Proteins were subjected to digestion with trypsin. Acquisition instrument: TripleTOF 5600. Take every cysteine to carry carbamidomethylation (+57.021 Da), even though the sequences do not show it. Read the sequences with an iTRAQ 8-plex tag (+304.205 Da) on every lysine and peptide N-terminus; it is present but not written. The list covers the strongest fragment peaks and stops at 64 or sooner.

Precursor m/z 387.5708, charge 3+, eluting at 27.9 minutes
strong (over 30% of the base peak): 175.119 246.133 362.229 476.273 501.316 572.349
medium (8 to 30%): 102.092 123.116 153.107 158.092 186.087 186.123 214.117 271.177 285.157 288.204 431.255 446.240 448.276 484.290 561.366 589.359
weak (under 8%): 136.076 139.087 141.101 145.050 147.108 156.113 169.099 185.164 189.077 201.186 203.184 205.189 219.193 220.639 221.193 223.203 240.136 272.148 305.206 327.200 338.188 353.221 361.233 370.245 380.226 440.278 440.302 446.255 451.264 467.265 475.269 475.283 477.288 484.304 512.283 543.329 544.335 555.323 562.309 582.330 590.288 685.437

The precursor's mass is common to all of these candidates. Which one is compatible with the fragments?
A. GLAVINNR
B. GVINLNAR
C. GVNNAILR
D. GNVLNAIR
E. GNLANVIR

The answer is E, GNLANVIR. b and y ions matched to peaks: 2 for A, 2 for B, 3 for C, 5 for D and 8 for E.

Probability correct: 99%
Ion assignments: 175.12 = y(1), 288.20 = y(2), 501.32 = y(4), 572.35 = y(5), 685.44 = y(6), 362.23 = b(1), 476.27 = b(2), 589.36 = b(3), 158.09 = y(1)-NH3, 271.18 = y(2)-NH3, 370.25 = y(3)-NH3, 484.29 = y(4)-NH3, 555.32 = y(5)-NH3, 448.28 = a(2), 561.37 = a(3), 186.09 = AN internal, 186.12 = NV-CO internal, 214.12 = NV internal, 285.16 = ANV internal, 327.20 = NVI internal